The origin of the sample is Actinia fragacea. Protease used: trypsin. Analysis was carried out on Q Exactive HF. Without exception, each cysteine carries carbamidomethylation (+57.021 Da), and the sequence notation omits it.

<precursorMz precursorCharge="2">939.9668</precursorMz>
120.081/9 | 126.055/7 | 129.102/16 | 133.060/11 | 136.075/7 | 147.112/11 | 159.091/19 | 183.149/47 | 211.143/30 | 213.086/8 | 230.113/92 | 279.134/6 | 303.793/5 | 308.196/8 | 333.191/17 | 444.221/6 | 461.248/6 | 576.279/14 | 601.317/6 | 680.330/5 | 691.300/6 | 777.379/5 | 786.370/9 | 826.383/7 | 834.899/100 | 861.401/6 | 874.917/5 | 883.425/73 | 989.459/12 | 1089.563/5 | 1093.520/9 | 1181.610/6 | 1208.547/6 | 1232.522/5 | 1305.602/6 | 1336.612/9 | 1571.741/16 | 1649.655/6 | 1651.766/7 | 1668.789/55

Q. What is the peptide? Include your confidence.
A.
1. LPPPNNSGIGAAVDDQWK (confidence 99%)

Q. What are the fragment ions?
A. 834.899: y(16)++ | 883.425: y(17)++ | 1668.789: y(16) | 183.149: a(2) | 211.143: b(2) | 159.091: imm. W | 333.191: y(2) | 1571.741: y(15) | 129.102: y(1)-H2O | 576.279: y(4) | 989.459: y(9) | 147.112: y(1) | 786.370: y(15)++ | 308.196: b(3) | 1651.766: y(16)-NH3 | 826.383: y(16)-NH3++ | 461.248: y(3) | 691.300: y(5) | 861.401: y(7) | 444.221: y(3)-NH3 | 1089.563: b(12) | 777.379: b(8) | 874.917: y(17)-NH3++

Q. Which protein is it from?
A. Cytochrome P450 3A4-like isoform X1 (LOC116305462, A0A6P8IVU7, Actinia tenebrosa), residues 105 to 122.

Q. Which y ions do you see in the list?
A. y1, y2, y3, y4, y5, y7, y9, y15, y16 and y17.

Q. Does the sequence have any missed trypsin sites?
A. None.